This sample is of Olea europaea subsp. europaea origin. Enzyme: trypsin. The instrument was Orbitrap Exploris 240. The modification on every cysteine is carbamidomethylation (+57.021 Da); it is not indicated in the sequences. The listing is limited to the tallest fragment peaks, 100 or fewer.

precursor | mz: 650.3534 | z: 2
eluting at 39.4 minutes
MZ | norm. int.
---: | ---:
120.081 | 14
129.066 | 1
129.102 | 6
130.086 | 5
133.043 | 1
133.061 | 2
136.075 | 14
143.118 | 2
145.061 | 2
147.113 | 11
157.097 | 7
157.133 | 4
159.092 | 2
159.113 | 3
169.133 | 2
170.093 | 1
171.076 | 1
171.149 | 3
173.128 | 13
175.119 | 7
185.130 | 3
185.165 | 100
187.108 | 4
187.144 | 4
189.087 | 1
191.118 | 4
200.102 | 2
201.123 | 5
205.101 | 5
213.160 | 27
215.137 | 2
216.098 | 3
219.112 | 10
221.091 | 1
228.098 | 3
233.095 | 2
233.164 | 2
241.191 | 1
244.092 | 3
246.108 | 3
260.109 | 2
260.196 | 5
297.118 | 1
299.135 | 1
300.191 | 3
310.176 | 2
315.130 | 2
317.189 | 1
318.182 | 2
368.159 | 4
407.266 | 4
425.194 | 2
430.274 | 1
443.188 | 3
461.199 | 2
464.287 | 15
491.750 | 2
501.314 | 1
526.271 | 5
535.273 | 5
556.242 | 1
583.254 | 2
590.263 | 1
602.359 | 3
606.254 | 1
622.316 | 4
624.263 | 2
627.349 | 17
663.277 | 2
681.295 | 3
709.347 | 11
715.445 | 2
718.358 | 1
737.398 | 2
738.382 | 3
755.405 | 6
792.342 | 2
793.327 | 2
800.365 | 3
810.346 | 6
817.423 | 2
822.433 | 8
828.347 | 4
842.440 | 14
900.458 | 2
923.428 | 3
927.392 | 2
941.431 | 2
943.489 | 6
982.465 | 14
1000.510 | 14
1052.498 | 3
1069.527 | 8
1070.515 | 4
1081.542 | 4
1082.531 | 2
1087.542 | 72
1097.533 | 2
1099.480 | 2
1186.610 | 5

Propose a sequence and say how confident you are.
LVSGTSQYGFIK - 99%

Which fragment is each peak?
- 120.08: imm(F)
- 129.10: y1-H2O
- 130.09: y1-NH3
- 136.08: imm(Y)
- 145.06: int(SG)
- 147.11: y1
- 159.11: int(VS-CO)
- 171.08: int(TS-H2O)
- 185.17: a2
- 187.11: int(VS)
- 189.09: int(TS)
- 213.16: b2
- 216.10: int(SQ)
- 221.09: int(YG)
- 228.10: int(SGT-H2O)
- 246.11: int(SGT)
- 260.20: y2
- 300.19: b3
- 318.18: int(GFI)
- 368.16: int(YGF)
- 407.27: y3
- 464.29: y4
- 491.75: y9-H2O++
- 535.27: y10-H2O++
- 627.35: y5
- 738.38: y6-NH3
- 755.41: y6
- 842.44: y7
- 943.49: y8
- 1000.51: y9
- 1069.53: y10-H2O
- 1070.52: y10-NH3
- 1087.54: y10
- 1186.61: y11

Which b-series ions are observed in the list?
b2 and b3.